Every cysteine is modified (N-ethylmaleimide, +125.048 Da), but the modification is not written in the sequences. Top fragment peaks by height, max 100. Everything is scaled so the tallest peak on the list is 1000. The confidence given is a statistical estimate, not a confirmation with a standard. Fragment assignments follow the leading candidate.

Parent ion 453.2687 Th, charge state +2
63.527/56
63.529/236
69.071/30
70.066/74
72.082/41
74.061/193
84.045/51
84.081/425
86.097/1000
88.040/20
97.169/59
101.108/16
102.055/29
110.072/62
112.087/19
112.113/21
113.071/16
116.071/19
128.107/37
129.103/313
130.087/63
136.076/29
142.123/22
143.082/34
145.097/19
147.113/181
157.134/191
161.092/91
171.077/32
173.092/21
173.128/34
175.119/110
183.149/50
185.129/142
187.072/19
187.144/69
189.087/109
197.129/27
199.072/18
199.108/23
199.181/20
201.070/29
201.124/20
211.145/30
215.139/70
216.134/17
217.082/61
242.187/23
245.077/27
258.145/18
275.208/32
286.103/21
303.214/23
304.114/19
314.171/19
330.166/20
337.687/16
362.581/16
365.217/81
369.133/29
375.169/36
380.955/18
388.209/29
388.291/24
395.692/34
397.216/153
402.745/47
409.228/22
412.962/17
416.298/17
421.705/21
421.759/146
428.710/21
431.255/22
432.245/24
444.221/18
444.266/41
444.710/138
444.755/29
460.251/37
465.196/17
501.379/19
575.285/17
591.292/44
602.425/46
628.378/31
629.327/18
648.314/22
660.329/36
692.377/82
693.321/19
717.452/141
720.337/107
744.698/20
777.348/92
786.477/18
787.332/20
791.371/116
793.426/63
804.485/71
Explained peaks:
147.113,y1
275.208,y2
388.291,y3
501.379,y4
602.425,y5
717.452,y6
804.485,y7
402.745,y7++
189.087,b2
304.114,b3
129.103,y1-H2O
130.087,y1-NH3
786.477,y7-H2O
171.077,b2-H2O
286.103,b3-H2O
74.061,a1
161.092,a2
444.266,precursor-H2O++
444.755,precursor-NH3++
330.166,internal-DTL
84.081,immonium K-NH3
86.097,immonium L/I
88.040,immonium D
101.108,immonium K
Interpretation: TSDTLLKK (prob. 99%)
Modified residues: none | Monoisotopic mass: 904.5229 Da | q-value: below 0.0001 | Neutral mass: 904.523 Da

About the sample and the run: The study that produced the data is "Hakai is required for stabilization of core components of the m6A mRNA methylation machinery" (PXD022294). The sample was sourced from Drosophila melanogaster. Recorded for this sample: strain: S2R+; material: cells; genotype: control knockdown (lacZ dsRNA). Protease for the digest: trypsin. Spectra were recorded on Q Exactive Plus using HCD fragmentation.